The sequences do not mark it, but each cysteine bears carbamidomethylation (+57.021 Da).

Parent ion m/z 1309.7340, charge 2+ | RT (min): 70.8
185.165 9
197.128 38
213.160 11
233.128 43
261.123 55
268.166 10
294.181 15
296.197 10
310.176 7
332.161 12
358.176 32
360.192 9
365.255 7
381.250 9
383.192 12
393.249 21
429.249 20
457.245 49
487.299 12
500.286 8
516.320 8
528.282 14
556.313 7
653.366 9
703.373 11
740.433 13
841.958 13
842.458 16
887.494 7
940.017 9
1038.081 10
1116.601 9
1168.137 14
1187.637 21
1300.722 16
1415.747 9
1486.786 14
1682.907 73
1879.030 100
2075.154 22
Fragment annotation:
y5	487.299
y7 +SE	703.373
y9 +AL	887.494
y11 +TQ	1116.601
y12 +A	1187.637
y13 +I	1300.722
y14 +D	1415.747
y15 +A	1486.786
y17 +PV	1682.907
y17++	841.958
y19 +PV	1879.030
y19++	940.017
y21 +PV	2075.154
y21++	1038.081
y23++ +PY	1168.137
b2 +VI	213.160
b4 +AP	381.250
b7 +YPV	740.433
a2	185.165
internal PV	197.128
internal PY-CO	233.128
internal PY	261.123
internal PVA	268.166
internal PVP	294.181
internal VPV	296.197
internal APY	332.161
internal PYP	358.176
internal YPV	360.192
internal PVAD	383.192
internal PVPV	393.249
internal PYPV	457.245
internal PYPVPV	653.366
y17++ 13C	842.458
Putative IDs:
1. VIAPYPVPVPVADIATQALSEAGLAR | 99%
Modified residues: none
Calculated mass: 2617.4479 Da
Mass error: +2.1 ppm
Bonds covered: 14 of 25
Residues whose order the peaks leave open: V1-I2, P6-V7, P8-V9, P10-V11, T16-Q17, A18-L19, S20-E21, A22-R26

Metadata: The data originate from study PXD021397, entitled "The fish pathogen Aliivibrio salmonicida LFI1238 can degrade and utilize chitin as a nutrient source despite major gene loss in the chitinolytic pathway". Species of origin: Aliivibrio salmonicida LFI1238. Sample details: strain: LFI1238; medium: minimal medium with 1% beta-chitin as sole carbon source; time: mid-exponential phase. enzyme=trypsin. Instrument used: Q Exactive. Fragmentation used: HCD.